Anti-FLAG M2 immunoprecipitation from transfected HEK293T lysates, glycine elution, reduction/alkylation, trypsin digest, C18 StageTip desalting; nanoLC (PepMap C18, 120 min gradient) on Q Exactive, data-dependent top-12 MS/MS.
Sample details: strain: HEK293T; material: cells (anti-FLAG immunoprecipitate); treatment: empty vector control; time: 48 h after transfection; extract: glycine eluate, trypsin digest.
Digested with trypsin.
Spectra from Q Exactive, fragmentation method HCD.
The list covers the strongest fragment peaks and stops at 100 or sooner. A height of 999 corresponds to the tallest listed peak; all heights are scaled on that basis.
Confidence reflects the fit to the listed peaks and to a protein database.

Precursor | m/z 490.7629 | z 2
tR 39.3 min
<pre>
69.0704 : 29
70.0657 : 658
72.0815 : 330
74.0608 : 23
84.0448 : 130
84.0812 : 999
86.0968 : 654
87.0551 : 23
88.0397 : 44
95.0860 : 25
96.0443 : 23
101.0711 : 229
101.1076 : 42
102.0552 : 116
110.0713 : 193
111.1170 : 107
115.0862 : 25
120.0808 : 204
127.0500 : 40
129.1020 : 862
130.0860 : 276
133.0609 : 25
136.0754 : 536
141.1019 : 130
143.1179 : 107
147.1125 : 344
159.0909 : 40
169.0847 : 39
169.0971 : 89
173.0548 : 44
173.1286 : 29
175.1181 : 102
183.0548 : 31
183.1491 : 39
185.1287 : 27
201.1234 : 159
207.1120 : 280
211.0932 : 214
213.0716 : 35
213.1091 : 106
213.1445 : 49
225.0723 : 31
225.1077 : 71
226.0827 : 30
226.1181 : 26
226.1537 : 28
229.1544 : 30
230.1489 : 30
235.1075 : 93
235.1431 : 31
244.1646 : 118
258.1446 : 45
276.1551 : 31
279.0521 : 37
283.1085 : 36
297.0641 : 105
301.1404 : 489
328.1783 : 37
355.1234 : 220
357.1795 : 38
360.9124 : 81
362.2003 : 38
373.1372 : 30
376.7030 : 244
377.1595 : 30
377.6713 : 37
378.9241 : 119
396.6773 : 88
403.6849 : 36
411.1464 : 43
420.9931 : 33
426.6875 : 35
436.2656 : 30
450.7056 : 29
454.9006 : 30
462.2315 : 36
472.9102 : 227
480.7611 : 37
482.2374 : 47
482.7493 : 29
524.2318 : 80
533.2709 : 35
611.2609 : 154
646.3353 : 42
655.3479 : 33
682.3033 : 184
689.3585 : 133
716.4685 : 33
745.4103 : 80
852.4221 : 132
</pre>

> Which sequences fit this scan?
KYGVAWEK
Match confidence: very strong, 99%

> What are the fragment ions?
84.0812	imm(K-NH3)
129.1020	y1-H2O
136.0754	imm(Y)
147.1125	y1
72.0815	imm(V)
130.0860	y1-NH3
689.3585	y6
852.4221	y7
84.0448	imm(E-H2O)
102.0552	imm(E)
258.1446	y2-H2O
101.1076	a1
159.0909	imm(W)
462.2315	y3
533.2709	y4
276.1551	y2

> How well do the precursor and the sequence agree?
Computed m/z 490.7636, giving -1.5 ppm error.

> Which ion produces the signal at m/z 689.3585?
The peak at m/z 689.3585 is the ion y6, which here means the last 6 residues (GVAWEK), charge 1+.

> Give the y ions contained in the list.
y1, y2, y3, y4, y6 and y7.

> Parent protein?
Delta(14)-sterol reductase LBR (LBR, Q14739), residues 594 to 601.